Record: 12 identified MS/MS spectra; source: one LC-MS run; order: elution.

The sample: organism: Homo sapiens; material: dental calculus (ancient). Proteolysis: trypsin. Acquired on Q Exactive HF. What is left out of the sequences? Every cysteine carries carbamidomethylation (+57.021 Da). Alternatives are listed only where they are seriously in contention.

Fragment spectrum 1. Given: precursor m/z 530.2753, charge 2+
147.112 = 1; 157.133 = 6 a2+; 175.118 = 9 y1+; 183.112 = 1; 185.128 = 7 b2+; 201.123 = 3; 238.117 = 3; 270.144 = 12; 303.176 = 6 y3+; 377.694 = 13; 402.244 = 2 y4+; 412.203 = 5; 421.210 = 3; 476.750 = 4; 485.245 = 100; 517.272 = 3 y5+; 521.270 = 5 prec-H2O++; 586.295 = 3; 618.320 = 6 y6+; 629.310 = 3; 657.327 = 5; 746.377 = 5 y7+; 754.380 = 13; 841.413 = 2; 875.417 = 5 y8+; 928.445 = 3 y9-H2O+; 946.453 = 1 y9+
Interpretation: LAEQTDVAGR [firm]
Calculated monoisotopic mass: 1058.5356 Da
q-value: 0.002

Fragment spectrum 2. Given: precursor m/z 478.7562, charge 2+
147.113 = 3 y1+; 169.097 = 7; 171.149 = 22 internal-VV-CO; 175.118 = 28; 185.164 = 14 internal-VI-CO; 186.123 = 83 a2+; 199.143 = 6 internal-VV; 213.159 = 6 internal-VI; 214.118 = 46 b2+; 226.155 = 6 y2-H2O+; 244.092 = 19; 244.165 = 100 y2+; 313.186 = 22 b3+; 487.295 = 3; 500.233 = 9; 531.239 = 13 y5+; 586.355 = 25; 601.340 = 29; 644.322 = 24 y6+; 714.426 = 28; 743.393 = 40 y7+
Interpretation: NVVIGDDPK [firm]
Calculated monoisotopic mass: 955.4975 Da
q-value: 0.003

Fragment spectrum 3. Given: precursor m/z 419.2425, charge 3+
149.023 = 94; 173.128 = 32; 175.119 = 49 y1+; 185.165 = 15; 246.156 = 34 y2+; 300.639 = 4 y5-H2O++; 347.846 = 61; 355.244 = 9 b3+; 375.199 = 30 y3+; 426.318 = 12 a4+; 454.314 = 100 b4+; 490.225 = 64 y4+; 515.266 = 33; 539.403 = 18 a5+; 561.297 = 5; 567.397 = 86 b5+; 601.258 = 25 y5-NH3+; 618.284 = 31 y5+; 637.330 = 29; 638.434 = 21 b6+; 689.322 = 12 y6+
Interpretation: RVVVLAQDEAR [firm]
Calculated monoisotopic mass: 1254.7044 Da
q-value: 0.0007

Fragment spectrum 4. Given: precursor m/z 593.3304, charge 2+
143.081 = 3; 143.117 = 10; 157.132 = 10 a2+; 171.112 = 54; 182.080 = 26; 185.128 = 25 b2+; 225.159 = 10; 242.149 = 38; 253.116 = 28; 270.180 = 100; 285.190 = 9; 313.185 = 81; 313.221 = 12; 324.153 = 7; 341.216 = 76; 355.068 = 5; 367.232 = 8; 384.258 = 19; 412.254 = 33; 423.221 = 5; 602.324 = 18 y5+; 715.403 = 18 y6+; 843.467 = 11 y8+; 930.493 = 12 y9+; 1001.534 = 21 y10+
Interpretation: LAASGAIAVEQR [good]
Calculated monoisotopic mass: 1184.6513 Da
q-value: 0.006

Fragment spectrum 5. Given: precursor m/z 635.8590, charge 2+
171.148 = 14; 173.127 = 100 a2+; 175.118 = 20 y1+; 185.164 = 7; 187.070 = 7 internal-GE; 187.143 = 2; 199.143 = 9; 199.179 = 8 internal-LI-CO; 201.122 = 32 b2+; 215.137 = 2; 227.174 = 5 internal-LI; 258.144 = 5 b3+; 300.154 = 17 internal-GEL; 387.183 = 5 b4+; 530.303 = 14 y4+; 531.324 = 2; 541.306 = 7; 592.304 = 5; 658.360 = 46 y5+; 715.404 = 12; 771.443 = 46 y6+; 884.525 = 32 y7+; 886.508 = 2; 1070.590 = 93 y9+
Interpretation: TVGELIQNQLR [firm]
Calculated monoisotopic mass: 1269.7041 Da
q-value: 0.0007

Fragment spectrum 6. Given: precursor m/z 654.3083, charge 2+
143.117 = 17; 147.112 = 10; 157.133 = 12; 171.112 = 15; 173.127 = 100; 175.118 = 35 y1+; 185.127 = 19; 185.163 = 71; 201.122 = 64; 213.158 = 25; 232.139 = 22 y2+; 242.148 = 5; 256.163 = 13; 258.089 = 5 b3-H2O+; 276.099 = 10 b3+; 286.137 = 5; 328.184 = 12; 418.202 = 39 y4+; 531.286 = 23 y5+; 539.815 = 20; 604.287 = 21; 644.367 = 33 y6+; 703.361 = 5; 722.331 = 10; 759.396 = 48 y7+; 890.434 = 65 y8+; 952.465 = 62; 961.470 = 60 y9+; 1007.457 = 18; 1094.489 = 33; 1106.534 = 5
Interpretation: M[+15.9949]GAAAMDLIGEGR [firm]
Calculated monoisotopic mass: 1306.6010 Da
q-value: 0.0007

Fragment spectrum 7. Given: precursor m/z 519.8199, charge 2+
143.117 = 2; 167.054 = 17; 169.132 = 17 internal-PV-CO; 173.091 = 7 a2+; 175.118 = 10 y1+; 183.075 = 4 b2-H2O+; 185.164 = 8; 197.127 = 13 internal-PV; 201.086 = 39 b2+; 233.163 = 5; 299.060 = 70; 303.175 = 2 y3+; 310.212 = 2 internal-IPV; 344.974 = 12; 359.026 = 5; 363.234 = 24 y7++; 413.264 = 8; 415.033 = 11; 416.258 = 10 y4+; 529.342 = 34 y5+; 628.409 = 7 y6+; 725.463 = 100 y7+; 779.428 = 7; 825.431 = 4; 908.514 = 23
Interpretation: EAIPVLLAGR [firm]
Calculated monoisotopic mass: 1037.6233 Da
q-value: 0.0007

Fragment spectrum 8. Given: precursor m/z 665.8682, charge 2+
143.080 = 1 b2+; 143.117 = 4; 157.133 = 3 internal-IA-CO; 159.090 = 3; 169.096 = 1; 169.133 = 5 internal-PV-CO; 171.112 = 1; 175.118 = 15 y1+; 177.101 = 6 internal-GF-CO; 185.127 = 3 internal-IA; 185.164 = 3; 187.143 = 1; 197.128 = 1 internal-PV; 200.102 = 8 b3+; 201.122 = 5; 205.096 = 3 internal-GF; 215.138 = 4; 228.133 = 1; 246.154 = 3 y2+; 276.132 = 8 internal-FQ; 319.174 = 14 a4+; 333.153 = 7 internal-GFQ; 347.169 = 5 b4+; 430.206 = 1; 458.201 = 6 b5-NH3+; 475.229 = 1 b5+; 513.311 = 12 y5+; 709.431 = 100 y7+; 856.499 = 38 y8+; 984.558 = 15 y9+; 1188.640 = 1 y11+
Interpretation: AAGFQFPVGPIAR [firm]
Calculated monoisotopic mass: 1329.7194 Da
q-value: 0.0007

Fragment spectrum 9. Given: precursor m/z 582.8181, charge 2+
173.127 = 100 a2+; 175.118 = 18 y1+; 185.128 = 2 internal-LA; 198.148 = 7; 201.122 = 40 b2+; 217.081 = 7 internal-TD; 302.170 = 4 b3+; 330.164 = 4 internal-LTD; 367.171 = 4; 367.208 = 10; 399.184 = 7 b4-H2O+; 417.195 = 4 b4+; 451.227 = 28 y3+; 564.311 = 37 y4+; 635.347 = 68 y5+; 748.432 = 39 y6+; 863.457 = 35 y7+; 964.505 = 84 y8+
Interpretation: SLTDLAIFER [firm]
Calculated monoisotopic mass: 1163.6186 Da
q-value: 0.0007

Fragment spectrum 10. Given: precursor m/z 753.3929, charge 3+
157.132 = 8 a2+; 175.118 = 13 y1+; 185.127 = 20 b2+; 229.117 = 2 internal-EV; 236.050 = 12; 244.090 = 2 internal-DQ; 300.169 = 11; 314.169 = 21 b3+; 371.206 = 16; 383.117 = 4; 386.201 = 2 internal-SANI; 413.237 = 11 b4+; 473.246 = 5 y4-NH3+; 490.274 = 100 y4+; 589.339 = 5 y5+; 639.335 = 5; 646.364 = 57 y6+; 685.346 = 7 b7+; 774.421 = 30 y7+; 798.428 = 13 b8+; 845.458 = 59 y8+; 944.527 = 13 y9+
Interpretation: LAEVSANIIDQCVAQGVPFAR [firm]
Calculated monoisotopic mass: 2257.1525 Da
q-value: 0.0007

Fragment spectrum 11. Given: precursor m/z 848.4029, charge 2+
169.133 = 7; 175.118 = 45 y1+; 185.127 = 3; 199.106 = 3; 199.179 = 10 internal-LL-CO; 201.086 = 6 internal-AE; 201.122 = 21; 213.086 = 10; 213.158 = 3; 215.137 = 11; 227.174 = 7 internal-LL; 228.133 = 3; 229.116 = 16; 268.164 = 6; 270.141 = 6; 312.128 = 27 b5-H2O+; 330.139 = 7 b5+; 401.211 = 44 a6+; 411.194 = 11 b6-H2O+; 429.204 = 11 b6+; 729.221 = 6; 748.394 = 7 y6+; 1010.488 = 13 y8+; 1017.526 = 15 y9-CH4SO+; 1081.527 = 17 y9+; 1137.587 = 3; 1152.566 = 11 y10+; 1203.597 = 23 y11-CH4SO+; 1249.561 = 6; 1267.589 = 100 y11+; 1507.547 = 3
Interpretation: SGAGGVDAADFAEM[+15.9949]LLR [good]
Calculated monoisotopic mass: 1694.7934 Da
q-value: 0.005

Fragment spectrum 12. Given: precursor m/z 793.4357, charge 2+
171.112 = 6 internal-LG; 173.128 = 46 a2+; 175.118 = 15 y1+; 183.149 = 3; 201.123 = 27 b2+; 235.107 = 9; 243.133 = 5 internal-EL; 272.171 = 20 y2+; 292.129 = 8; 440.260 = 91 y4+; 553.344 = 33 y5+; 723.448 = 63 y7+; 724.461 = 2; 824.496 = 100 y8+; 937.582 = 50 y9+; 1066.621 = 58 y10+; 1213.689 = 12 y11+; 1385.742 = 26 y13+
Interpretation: SLGDFELTGLLPAPR [firm]
Calculated monoisotopic mass: 1584.8512 Da
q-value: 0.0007